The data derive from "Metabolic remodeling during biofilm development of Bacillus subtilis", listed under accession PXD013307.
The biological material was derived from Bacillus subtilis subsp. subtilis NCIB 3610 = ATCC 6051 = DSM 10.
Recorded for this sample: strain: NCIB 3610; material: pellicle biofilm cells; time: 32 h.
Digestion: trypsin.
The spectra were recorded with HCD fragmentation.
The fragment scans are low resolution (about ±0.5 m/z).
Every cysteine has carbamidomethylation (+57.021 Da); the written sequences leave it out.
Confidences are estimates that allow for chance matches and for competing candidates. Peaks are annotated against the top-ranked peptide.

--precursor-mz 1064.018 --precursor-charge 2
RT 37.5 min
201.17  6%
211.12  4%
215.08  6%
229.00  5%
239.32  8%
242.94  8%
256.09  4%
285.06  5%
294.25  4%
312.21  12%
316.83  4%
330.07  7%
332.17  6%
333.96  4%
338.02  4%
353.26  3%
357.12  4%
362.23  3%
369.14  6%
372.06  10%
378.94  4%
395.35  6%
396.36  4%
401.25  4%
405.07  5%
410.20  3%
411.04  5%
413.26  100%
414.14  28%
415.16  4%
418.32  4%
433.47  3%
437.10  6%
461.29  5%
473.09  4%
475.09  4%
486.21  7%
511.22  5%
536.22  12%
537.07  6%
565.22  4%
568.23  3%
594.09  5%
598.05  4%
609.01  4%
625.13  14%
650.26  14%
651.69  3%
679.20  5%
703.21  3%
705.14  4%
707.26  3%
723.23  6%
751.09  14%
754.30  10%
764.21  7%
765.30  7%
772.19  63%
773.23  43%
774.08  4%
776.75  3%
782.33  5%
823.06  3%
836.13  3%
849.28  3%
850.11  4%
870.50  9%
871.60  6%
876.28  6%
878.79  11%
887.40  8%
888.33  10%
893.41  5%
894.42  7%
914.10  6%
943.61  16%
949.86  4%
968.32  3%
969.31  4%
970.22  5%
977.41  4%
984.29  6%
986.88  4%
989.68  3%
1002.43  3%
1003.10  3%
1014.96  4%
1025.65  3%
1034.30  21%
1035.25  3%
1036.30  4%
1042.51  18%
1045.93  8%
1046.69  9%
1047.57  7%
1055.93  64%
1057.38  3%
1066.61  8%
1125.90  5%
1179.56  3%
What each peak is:
| m/z | ion |
|---|---|
| 215.08 | a2 |
| 242.94 | b2 |
| 312.21 | y2 |
| 372.06 | b3 |
| 413.26 | y3 |
| 414.14 | y3+i |
| 511.22 | y4-NH3 |
| 568.23 | b5-H2O |
| 625.13 | y5 |
| 723.23 | b6 |
| 754.30 | y6-H2O |
| 772.19 | y6 |
| 870.50 | b7 |
| 871.60 | b7+i |
| 878.79 | y14²⁺ |
| 887.40 | y7 |
| 969.31 | b8 |
| 1002.43 | y8 |
| 1055.93 | p-NH3²⁺ |
Potential peptides:
#1 LEELTHFVRDDFPDTHR, probability 0.99
Matched intensity: 43% | Order taken from the database: L1-E2, L4-H6, P13-D14, H16-R17